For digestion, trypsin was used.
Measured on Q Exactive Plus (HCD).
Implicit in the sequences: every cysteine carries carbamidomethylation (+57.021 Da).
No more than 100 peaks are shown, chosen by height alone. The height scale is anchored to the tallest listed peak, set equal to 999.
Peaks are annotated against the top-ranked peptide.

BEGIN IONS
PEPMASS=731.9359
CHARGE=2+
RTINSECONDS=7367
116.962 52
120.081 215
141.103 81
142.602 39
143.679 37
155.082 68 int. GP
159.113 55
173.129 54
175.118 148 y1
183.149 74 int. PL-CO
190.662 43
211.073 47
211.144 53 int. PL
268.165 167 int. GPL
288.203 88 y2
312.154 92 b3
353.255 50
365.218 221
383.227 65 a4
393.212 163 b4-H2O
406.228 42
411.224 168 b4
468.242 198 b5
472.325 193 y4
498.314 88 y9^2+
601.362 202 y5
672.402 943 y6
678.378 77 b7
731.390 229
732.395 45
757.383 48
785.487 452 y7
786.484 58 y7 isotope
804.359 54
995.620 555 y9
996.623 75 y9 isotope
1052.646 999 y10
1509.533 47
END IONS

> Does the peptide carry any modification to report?
Yes. Reportable: cyclisation to pyroglutamate on the N-terminus.

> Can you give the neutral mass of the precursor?
That works out to 1461.857 Da: (m/z − 1.00728) × 2.

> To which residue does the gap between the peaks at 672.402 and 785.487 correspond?
The gap equals 113.085 and corresponds to leucine or isoleucine (L/I), which has a residue mass of 113.084.

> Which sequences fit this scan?
[Gln->pyro-Glu]-QLSVGPLLAEAIIR, 0.99

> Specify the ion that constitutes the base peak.
That's y10 at m/z 1052.646, in other words the last 10 residues (GPLLAEAIIR), charge 1+.

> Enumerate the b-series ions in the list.
b3, b4, b5 and b7.